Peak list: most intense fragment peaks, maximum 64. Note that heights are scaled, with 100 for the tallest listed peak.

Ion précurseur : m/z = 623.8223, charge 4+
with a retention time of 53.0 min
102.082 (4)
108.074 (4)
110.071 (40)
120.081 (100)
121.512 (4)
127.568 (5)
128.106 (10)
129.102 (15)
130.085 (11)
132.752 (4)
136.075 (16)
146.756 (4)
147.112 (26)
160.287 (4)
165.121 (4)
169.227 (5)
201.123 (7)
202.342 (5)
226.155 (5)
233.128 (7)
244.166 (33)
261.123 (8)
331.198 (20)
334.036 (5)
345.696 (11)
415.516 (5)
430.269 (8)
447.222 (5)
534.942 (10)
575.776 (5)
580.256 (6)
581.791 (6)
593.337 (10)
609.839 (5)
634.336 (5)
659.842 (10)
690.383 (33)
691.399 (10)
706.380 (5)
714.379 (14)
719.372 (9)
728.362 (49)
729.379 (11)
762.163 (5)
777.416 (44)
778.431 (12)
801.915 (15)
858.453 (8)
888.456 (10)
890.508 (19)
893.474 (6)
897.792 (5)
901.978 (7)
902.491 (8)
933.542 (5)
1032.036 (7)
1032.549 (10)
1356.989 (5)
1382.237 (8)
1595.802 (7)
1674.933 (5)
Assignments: [(147.112, "y1"), (244.166, "y2"), (331.198, "y3"), (430.269, "y4"), (593.337, "y5"), (690.383, "y6"), (345.696, "y6²⁺"), (777.416, "y7"), (890.508, "y8"), (659.842, "b10²⁺"), (728.362, "b11²⁺"), (534.942, "b12³⁺"), (858.453, "b13²⁺"), (129.102, "y1-H2O"), (130.085, "y1-NH3"), (226.155, "y2-H2O"), (128.106, "a1"), (201.123, "int(LS)"), (233.128, "int(PY-CO)"), (261.123, "int(PY)"), (447.222, "int(SPYV)"), (110.071, "immonium H"), (120.081, "immonium F"), (136.075, "immonium Y")]
Ranking:
  (ac)-LNDRVMRVEYHFLSPYVSPK (confidence 99%)
Mods: acetylation on the N-terminus
Molecular formula: C114H174N30O31S
Theoretical neutral mass: 2491.2682 Da
Intensity explained: 68%
Protein: Transferrin receptor protein 1 (TFRC, P02786)
Position in protein: 674-693
Measured neutral mass: 2491.260 Da
Order not fixed by the main ion series: L1-Y10

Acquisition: The sample originates from Homo sapiens. The peptides come from proteins digested with trypsin. Fragmentation | HCD.